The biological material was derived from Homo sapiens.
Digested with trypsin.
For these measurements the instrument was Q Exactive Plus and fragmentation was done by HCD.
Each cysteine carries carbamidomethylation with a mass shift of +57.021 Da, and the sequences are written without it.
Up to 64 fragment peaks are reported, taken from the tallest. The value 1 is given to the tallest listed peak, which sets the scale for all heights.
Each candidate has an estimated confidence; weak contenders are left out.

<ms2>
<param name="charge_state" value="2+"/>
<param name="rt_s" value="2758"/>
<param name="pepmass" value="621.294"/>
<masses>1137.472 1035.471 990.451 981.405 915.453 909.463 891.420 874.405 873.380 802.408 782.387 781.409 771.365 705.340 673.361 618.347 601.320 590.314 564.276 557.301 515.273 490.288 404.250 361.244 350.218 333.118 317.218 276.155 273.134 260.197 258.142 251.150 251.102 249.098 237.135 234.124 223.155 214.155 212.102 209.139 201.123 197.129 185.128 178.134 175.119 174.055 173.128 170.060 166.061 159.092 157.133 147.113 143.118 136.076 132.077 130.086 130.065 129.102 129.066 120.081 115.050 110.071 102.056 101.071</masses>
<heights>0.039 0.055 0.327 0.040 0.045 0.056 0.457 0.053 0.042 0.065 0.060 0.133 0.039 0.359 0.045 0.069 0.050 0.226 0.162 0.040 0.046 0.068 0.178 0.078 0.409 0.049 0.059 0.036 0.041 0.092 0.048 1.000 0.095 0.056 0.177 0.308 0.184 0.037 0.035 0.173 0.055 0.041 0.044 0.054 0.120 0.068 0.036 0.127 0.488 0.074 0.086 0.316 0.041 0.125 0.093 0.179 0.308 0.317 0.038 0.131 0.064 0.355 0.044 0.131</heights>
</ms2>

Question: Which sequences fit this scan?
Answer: NW[+31.9898]QYQETIK (90%)

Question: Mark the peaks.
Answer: 147.113 y1; 260.197 y2; 361.244 y3; 490.288 y4; 618.347 y5; 781.409 y6; 909.463 y7; 564.276 y8^2; 333.118 b2; 129.102 y1-18; 130.086 y1-17; 237.135 y4-17^2; 601.320 y5-17; 101.071 immonium Q; 102.056 immonium E; 136.076 immonium Y; 159.092 immonium W

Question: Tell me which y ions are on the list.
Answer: y1, y2, y3, y4, y5, y6, y7 and y8.

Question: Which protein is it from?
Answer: 26S proteasome non-ATPase regulatory subunit 6 (PSMD6, Q15008), residues 363 to 371.